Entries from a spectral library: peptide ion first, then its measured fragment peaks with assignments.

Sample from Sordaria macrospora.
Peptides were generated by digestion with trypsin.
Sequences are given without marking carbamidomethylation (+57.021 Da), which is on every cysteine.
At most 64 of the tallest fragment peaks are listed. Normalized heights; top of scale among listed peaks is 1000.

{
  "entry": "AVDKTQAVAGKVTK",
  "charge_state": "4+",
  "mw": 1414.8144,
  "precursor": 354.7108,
  "peaks": [[119.081,27],[123.222,20],[126.433,31],[126.450,50],[126.472,33],[129.102,544,"y1-H2O+"],[130.087,54,"y1-NH3+"],[134.430,23],[135.160,24],[143.118,1000,"a2+"],[147.113,61,"y1+"],[171.112,173,"b2+"],[184.106,24],[186.123,103,"internal GK"],[187.106,25],[207.423,32],[209.091,40],[210.530,23],[223.123,28],[226.118,59],[230.113,114,"internal TQ"],[238.162,27,"y4++"],[244.128,50,"internal DK"],[248.160,144,"y2+"],[257.161,61,"internal AGK"],[285.009,355],[285.190,32,"internal GKV"],[301.150,103,"internal TQA"],[301.791,94],[303.019,45],[324.044,27],[331.826,60],[336.769,27],[338.221,26],[347.228,132,"y3+"],[372.891,363],[373.082,188],[390.889,54],[400.216,39,"internal TQAV"],[429.251,30],[432.683,34],[438.201,27],[457.283,48],[473.236,66,"internal DKTQ"],[509.237,51],[526.259,69],[527.249,109],[532.350,247,"y5+"],[544.272,260],[585.376,40,"y6-H2O+"],[602.392,35],[603.381,825,"y6+"],[643.338,127,"b6+"],[702.447,136,"y7+"],[773.484,150,"y8+"],[1133.903,42]]
}
Estimated probability: 99%

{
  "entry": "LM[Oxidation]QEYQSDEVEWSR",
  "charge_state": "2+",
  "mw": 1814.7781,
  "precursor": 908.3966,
  "peaks": [[129.102,45],[136.075,81,"Imm-Y"],[147.113,43],[165.069,31],[169.132,71],[175.119,177,"y1+"],[180.102,1000],[197.128,118,"b2-CH4SO+"],[212.102,42],[230.112,33,"internal QE-CO"],[244.101,139],[258.109,183,"internal QE"],[261.126,313,"b2+"],[262.154,189,"y2+"],[270.108,72],[276.102,181],[292.126,36,"internal YQ"],[301.839,83],[325.186,39,"b3-CH4SO+"],[341.145,89],[389.183,210,"b3+"],[403.160,67,"internal EWS"],[405.147,131],[421.171,141,"internal QEY"],[437.207,32],[448.230,344,"y3+"],[454.229,30,"b4-CH4SO+"],[518.228,259,"b4+"],[573.308,38],[577.270,312,"y4+"],[635.201,30],[676.337,225,"y5+"],[681.289,42,"b5+"],[688.335,48],[695.971,29],[759.374,102],[769.830,84,"y12-NH3++"],[805.382,272,"y6+"],[814.468,37],[830.407,223],[868.389,30],[920.408,238,"y7+"],[944.496,32],[1007.442,730,"y8+"],[1045.521,31],[1087.550,54],[1117.502,61,"y9-H2O+"],[1118.499,170],[1119.463,151],[1135.489,290,"y9+"],[1136.504,447],[1203.556,35],[1204.549,49],[1298.556,556,"y10+"],[1299.559,729,"y10+ isotope"],[1384.671,39],[1410.576,54,"y11-NH3+"],[1427.587,115,"y11+"],[1428.613,508],[1429.558,30],[1538.651,167,"y12-NH3+"],[1539.632,311],[1555.657,208,"y12+"],[1556.660,562]]
}
Estimated probability: 99%

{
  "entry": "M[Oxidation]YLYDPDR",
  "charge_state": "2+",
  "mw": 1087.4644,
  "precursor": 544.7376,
  "peaks": [[84.081,61],[86.097,383,"Imm-L/I"],[110.071,53],[120.081,63],[129.102,104],[130.086,23],[133.042,23],[136.075,164,"Imm-Y"],[143.118,29],[147.112,41],[167.081,32],[171.112,38],[171.148,21],[173.127,33],[175.118,276,"y1+"],[185.164,126],[187.071,24],[187.144,22],[201.124,23],[202.086,26],[213.159,104],[219.112,191],[226.118,62],[228.134,24],[235.118,25],[244.093,21],[247.107,72,"b2-CH4SO+"],[283.110,449,"a2+"],[287.138,49],[304.162,62],[311.105,248,"b2+"],[326.244,30],[332.198,41],[342.181,24],[347.174,35],[360.190,95,"b3-CH4SO+"],[364.163,34],[370.172,60,"y3-NH3+"],[371.167,21],[387.197,1000,"y3+"],[399.270,45],[424.189,231,"b3+"],[450.203,34],[472.287,26],[476.214,59],[492.222,35],[497.310,29],[502.225,100,"y4+"],[512.738,51,"p-CH4SO++"],[565.227,23],[619.306,63],[638.283,39,"b5-CH4SO+"],[648.389,24],[664.269,100],[665.288,386,"y5+"],[732.370,35],[750.352,26],[763.342,54],[778.373,381,"y6+"],[876.418,45],[918.445,28],[941.444,77],[951.418,130],[975.473,49]]
}
Estimated probability: 99%

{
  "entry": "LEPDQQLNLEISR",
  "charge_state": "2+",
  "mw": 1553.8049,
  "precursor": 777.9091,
  "peaks": [[126.473,24],[175.119,86,"y1+"],[185.092,91,"internal PD-CO"],[197.129,26],[213.086,240,"internal PD"],[215.139,385,"a2+"],[217.132,15],[230.113,54],[240.098,22],[243.134,216,"b2+"],[244.093,51,"internal DQ"],[245.124,16,"y2-NH3+"],[257.124,45,"internal QQ"],[262.151,297,"y2+"],[313.152,21],[341.144,340,"internal PDQ"],[353.183,28],[358.172,100],[372.150,21,"internal DQQ"],[375.235,239,"y3+"],[441.208,24],[451.192,46],[452.176,48],[454.237,13],[469.202,262,"internal PDQQ"],[504.277,360,"y4+"],[537.264,18],[541.799,109,"y9-H2O++"],[554.294,61],[564.279,14],[565.260,44,"b5-H2O+"],[580.229,29],[582.288,153,"internal PDQQL"],[613.305,19],[617.362,252,"y5+"],[639.818,22],[647.838,54,"y11-H2O++"],[648.329,171,"y11-NH3++"],[656.846,1000,"y11++"],[662.269,17],[679.297,38],[696.336,40],[714.376,64,"y6-NH3+"],[731.403,849,"y6+"],[792.379,35],[809.411,50],[827.441,21],[844.485,945,"y7+"],[883.454,19],[920.454,18,"b8-H2O+"],[921.419,29],[938.452,32,"b8+"],[954.530,24,"y8-H2O+"],[955.514,83,"y8-NH3+"],[972.548,572,"y8+"],[1051.521,30],[1066.567,16],[1083.580,160,"y9-NH3+"],[1100.603,383,"y9+"],[1198.590,72],[1215.633,454,"y10+"],[1226.581,53],[1312.684,598,"y11+"],[1423.728,22,"y12-H2O+"]]
}
Estimated probability: 99%